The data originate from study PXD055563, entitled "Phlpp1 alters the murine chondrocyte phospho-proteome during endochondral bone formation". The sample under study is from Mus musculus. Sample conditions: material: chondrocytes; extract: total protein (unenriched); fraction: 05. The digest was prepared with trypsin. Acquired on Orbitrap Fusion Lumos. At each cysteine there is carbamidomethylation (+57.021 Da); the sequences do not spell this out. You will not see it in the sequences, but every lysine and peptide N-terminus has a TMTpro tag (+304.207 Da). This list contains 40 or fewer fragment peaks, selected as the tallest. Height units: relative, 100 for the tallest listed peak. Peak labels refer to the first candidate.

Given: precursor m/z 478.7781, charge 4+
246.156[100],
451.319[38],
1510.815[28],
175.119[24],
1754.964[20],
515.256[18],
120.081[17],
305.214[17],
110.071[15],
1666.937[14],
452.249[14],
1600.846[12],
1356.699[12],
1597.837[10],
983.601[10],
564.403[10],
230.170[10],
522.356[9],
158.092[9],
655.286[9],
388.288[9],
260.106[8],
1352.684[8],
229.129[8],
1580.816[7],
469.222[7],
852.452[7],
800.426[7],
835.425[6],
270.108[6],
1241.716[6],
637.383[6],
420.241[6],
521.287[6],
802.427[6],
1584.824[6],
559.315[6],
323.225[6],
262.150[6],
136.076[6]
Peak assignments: 175.119 [y1 +R]; 246.156 [y2 +A]; 515.256 [y5 +PGD]; 420.241 [b1 +D]; 852.452 [b4 +RFE]; 1666.937 [b9]; 158.092 [y1-NH3]; 229.129 [y2-NH3]; 559.315 [b2-NH3]; 835.425 [b4-NH3]; 270.108 [internal PGD]; 120.081 [imm(F)]; 305.214 [cleaved tag]
Top candidate: DRFEIKPGDAR
Confidence in the match: very high
Competing matches: nothing close
Modifications: only the fixed ones
Formula: C72[13C]14H140N20[15N]4O24
Theoretical neutral mass: 1911.0823 Da
Mass error: +0.5 ppm
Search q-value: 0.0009
Protein match: UDP-glucose:glycoprotein glucosyltransferase 1 (Uggt2, E9Q4X2)
Residues: 359-369
Observed mass: 1911.083 Da
Stretches of unproven order: R2-E4, I5-K6, P7-D9